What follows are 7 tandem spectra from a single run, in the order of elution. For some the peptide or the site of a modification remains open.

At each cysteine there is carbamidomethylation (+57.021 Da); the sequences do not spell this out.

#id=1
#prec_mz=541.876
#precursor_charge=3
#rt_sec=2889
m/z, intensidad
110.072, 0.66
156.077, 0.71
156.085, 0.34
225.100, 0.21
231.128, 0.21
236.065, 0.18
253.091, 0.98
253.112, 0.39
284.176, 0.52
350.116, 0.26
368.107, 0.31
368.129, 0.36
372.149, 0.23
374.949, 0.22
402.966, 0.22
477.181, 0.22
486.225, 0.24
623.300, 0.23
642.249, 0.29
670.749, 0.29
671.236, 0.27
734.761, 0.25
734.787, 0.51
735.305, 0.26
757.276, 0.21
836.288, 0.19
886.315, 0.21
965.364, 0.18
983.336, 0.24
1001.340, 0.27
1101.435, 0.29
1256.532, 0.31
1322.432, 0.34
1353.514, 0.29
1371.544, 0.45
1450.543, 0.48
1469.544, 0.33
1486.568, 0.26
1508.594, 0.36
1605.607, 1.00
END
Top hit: DHDHHDEDHSDKH
Probability correct: 99%
Modifications: none
Precursor neutral mass: 1622.606 Da
Peak assignments:
253.091 → b2
156.077 → y1
110.072 → imm H
284.176 → y2
734.787 → b12^2
1450.543 → b12-H2O
1371.544 → y11
368.129 → b3
1508.594 → y12
1322.432 → b11-H2O
1256.532 → y10
1353.514 → y11-H2O
1101.435 → y9-H2O
642.249 → b5
670.749 → b11^2
1001.340 → b8
350.116 → b3-H2O
486.225 → y4
983.336 → b8-H2O
623.300 → y5
225.100 → a2
757.276 → b6
886.315 → b7
965.364 → y8-NH3

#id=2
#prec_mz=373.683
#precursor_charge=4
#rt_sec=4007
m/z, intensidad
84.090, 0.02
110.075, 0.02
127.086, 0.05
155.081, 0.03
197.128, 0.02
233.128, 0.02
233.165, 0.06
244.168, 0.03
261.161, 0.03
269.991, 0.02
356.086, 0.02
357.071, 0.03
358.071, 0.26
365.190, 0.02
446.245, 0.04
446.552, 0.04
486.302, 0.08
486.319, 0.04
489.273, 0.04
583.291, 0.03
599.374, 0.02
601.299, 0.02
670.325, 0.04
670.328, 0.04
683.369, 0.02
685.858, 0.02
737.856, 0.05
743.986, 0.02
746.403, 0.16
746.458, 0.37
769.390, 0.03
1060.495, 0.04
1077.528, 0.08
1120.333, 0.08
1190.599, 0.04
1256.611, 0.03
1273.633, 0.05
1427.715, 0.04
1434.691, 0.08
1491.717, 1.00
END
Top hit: GPM[+15.9949]IGNHVSHANNK
Probability correct: 99%
Modifications: oxidation on M3
From protein: Large ribosomal subunit protein bL28 (rpmB, P66142)
Species: Helicobacter pylori
Precursor neutral mass: 1490.703 Da
Peak assignments:
1491.717 → parent
1077.528 → y10
1434.691 → y13
1273.633 → y12-CH4SO
127.086 → a2
446.552 → y12^3
446.245 → y4
1190.599 → y11
670.328 → y6
1060.495 → y10-NH3
769.390 → y7
583.291 → y5
155.081 → b2

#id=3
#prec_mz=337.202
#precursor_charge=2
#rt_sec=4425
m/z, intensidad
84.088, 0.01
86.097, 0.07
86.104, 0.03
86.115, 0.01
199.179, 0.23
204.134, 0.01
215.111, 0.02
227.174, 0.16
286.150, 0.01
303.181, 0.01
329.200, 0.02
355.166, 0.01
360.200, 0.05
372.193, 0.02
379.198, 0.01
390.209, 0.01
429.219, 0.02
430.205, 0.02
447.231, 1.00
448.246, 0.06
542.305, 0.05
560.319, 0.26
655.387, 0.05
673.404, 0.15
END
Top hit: ILSGARG
Probability correct: 99%
Modifications: none
Precursor neutral mass: 672.389 Da
Peak assignments:
447.231 → y5
560.319 → y6
199.179 → a2
227.174 → b2
673.404 → parent
86.097 → imm L/I
542.305 → y6-H2O
360.200 → y4
429.219 → y5-H2O
215.111 → y2-NH3
430.205 → y5-NH3
286.150 → y3-NH3
303.181 → y3

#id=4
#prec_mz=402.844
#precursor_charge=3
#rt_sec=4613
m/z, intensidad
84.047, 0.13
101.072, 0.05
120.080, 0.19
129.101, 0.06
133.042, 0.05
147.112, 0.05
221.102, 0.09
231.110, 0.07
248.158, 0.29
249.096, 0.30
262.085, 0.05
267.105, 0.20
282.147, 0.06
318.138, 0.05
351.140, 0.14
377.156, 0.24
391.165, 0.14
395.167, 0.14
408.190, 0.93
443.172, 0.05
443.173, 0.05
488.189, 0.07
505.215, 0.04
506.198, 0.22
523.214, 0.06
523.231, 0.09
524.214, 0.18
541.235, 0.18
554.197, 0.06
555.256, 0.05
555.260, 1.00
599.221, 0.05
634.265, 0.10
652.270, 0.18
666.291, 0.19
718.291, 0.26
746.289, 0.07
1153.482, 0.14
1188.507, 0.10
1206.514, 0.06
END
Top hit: EHQEQFCTK
Probability correct: 99%
Modifications: only the fixed ones
Precursor neutral mass: 1205.510 Da
Peak assignments:
555.260 → y4
408.190 → y3
249.096 → b2-H2O
248.158 → y2
377.156 → b3-H2O
506.198 → b4-H2O
267.105 → b2
120.080 → imm F
666.291 → y5-NH3
652.270 → b5
524.214 → b4
391.165 → y3-NH3
395.167 → b3
634.265 → b5-H2O
129.101 → y1-H2O
1206.514 → parent
101.072 → imm Q
147.112 → y1
133.042 → imm C(cam)
262.085 → internal CT

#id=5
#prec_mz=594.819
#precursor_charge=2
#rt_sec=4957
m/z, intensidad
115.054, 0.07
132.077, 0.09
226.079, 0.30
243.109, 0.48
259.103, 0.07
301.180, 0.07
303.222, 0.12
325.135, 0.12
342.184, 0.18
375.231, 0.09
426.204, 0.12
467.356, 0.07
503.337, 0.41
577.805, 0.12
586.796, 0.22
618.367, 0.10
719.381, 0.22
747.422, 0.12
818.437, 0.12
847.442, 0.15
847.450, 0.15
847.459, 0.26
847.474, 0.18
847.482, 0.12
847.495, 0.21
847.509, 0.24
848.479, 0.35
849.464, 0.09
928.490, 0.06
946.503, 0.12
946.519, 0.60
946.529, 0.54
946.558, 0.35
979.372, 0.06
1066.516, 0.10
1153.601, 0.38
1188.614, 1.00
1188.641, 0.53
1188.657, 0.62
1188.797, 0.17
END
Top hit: NQVTQDSLRK
Probability correct: 90%
Modifications: none
Precursor neutral mass: 1187.623 Da
Peak assignments:
946.529 → y8
243.109 → b2
503.337 → y4
226.079 → b2-NH3
847.459 → y7
426.204 → b4-NH3
618.367 → y5

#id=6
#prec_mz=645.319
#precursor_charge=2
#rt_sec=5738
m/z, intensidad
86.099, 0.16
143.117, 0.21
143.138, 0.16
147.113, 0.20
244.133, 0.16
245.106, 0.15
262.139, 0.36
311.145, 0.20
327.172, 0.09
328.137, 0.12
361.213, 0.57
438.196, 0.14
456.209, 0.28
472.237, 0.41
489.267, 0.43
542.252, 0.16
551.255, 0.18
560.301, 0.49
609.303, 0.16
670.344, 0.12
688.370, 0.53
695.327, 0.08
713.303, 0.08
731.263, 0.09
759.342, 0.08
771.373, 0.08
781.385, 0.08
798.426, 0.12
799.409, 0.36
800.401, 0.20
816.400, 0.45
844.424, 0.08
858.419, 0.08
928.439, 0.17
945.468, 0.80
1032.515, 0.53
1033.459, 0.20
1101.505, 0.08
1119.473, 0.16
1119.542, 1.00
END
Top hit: GLSSEQQAQVDK
Probability correct: 99%
Modifications: none
Precursor neutral mass: 1288.623 Da
Peak assignments:
1119.542 → y10
945.468 → y8
361.213 → y3
688.370 → y6
1032.515 → y9
560.301 → y5
489.267 → y4
472.237 → y4-NH3
262.139 → y2
799.409 → y7-NH3
456.209 → b5-H2O
143.117 → a2
147.113 → y1
551.255 → y10-H2O^2
928.439 → y8-NH3
244.133 → y2-H2O
86.099 → imm L/I
670.344 → y6-H2O
798.426 → y7-H2O
327.172 → b4-H2O
1101.505 → y10-H2O
713.303 → b7-NH3

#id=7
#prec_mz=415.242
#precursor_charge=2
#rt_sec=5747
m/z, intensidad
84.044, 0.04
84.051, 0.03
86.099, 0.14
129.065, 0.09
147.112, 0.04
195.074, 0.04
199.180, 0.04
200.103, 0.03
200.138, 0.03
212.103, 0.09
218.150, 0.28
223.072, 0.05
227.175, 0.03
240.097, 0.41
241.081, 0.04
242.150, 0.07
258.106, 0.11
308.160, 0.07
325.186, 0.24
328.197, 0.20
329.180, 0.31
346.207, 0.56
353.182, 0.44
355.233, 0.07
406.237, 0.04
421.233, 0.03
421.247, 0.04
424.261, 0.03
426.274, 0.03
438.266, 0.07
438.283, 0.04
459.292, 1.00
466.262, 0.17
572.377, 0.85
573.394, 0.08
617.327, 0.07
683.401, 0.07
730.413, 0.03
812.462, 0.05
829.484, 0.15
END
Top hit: EQIIQAK
Probability correct: 75%
Other candidates: EQILQAK 20%
I/L variants: identical fragment masses.
Precursor neutral mass: 828.469 Da
Peak assignments for the first candidate:
459.292 → y4
572.377 → y5
346.207 → y3
353.182 → b3-H2O
240.097 → b2-H2O
329.180 → y3-NH3
218.150 → y2
328.197 → y3-H2O
466.262 → b4-H2O
258.106 → b2
355.233 → internal QII
242.150 → internal QI
683.401 → y6-NH3
147.112 → y1
199.180 → internal II-CO
406.237 → parent-H2O^2
84.044 → imm E-H2O
241.081 → b2-NH3
200.138 → y2-H2O
227.175 → internal II
200.103 → internal QA

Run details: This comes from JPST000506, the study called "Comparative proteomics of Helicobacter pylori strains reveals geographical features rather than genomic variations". Sample details: organism: Helicobacter pylori. Enzymatic digestion was performed using trypsin.